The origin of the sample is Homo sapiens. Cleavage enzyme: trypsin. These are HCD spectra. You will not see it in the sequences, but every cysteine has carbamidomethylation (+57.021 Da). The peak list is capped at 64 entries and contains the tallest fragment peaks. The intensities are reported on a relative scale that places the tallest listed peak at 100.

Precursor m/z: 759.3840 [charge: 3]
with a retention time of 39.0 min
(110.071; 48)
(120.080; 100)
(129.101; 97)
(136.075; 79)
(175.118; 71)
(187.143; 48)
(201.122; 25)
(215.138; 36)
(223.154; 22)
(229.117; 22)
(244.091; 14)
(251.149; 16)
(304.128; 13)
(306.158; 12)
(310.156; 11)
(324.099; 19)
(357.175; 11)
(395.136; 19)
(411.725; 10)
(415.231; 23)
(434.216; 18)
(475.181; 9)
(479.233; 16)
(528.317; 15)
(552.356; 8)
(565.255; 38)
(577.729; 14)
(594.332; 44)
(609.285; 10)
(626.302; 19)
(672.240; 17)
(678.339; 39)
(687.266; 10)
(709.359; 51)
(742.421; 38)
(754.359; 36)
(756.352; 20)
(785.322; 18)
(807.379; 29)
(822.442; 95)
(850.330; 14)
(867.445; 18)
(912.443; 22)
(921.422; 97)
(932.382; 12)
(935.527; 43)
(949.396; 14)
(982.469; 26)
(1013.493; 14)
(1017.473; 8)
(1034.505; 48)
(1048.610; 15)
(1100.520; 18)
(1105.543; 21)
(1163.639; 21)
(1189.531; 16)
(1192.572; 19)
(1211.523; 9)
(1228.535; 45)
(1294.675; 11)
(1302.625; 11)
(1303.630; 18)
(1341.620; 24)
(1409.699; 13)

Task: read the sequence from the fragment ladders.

Precursor record: m/z 759.3840 | charge 3+ | neutral mass 2275.130 Da.

The y series goes from the C-terminus, and its starting value is water plus a proton (19.018):
y1 175.118: +156.100 = R
y 594.332: +419.214 = a gap, not read here
y 709.359: +115.027 = D
y 822.442: +113.083 = L/I
y 935.527: +113.085 = L/I
y 1048.610: +113.083 = L/I
y 1163.639: +115.029 = D
y 1294.675: +131.036 = M
y 1409.699: +115.024 = D
Intact peptide (MH+) less the final y ion: 866.44 = a gap, not read here

b series, N-terminal end first, starting from the mass of a proton (1.007):
b2 251.149: +250.142 = a mass that would fit H + L/I
b4 479.233: +228.084 = a mass that would fit M + P, or N + N
b5 626.302: +147.069 = F
b6 754.359: +128.057 = Q
b7 867.445: +113.086 = L/I
b8 982.469: +115.024 = D
b10 1228.535: +246.066 = a mass that would fit D + M
b11 1341.620: +113.085 = L/I

So far the sequence reads (250.142 Da)(228.084 Da)FQLDMDLLLD(419.214 Da)R, with masses in place of the unread parts. Each L may be isoleucine.

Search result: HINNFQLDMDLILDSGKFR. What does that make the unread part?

Gap 250.142 -> HI (250.143)
Gap 228.084 -> NN (228.086)
Gap 419.214 -> SGKF (419.217)
The peptide's calculated mass is 2275.142 Da.

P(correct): 99%
What each peak is:
110.07	imm H
120.08	imm F
175.12	y1
201.12	int. LD-28
223.15	a2
229.12	int. LD
251.15	b2
357.18	int. QLD
411.73	y7^2
475.18	int. LDMD
479.23	b4
594.33	y5
626.30	b5
709.36	y6
754.36	b6
822.44	y7
867.45	b7
935.53	y8
982.47	b8
1013.49	y17^2
1048.61	y9
1163.64	y10
1228.54	b10
1294.68	y11
1341.62	b11
1409.70	y12